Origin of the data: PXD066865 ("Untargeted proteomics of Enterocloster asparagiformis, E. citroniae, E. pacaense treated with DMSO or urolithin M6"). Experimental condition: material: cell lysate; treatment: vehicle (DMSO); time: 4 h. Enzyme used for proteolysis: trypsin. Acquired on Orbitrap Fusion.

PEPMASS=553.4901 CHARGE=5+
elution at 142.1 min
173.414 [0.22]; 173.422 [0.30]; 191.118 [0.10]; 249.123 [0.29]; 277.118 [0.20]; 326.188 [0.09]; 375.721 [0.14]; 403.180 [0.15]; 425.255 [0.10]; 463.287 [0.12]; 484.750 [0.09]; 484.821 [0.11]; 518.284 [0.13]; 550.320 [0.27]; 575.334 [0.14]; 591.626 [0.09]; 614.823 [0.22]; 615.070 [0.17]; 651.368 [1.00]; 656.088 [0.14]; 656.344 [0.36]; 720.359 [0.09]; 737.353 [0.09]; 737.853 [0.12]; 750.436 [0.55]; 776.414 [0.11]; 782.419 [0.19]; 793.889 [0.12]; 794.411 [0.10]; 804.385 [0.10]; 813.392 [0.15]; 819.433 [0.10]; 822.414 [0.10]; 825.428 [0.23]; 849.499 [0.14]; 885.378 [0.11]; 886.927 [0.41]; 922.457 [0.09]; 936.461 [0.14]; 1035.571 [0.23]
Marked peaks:
mz,ion
463.287,y4+
550.320,y5+ +S
651.368,y6+ +T
326.188,y6++
750.436,y7+ +V
375.721,y7++
849.499,y8+ +V
425.255,y8++
1035.571,y10+ +GE
518.284,y10++
782.419,y22+++
825.428,y23+++ +E
885.378,b8+
249.123,internal-FE-CO
277.118,internal-FE
Putative peptide: AAFEEAEHAAKFAELLGEVVTSSTKK, highly likely, 90%
Chemical formula: C123H195N31O41
Calculated monoisotopic mass: 2762.4127 Da
Precursor error: +0.5 ppm
Explained intensity: 50%
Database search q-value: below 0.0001